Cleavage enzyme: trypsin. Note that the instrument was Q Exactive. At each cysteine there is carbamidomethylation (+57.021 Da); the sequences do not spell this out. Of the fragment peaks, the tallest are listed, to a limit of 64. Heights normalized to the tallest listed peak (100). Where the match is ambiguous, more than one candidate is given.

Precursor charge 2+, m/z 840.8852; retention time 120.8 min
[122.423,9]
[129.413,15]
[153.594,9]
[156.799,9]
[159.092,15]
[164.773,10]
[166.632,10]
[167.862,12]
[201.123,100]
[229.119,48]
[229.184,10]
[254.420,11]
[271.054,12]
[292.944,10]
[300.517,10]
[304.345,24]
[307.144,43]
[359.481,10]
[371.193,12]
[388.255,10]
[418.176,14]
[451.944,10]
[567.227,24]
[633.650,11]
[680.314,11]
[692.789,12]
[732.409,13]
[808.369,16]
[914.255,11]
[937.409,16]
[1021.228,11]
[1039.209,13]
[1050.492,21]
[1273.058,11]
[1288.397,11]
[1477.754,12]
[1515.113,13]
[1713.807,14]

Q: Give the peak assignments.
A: [(307.14, "y2+ +CK"), (567.23, "y4+ +ME"), (680.31, "y5+ +L"), (808.37, "y6+ +Q"), (937.41, "y7+ +E"), (1050.49, "y8+ +I"), (229.12, "b2+ +DL"), (418.18, "y3-H2O+"), (201.12, "a2+"), (371.19, "int IEQ"), (159.09, "immonium W")]

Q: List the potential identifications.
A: DLESWIEQLMECK
Confidence: 99%

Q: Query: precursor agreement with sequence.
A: Error in ppm: +1.4 (calculated m/z 840.8840).

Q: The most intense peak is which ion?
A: m/z 201.123 is assigned as a2+, that is, the first 2 residues (DL), charge 1+, minus CO.

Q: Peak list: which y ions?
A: y2, y4, y5, y6, y7 and y8.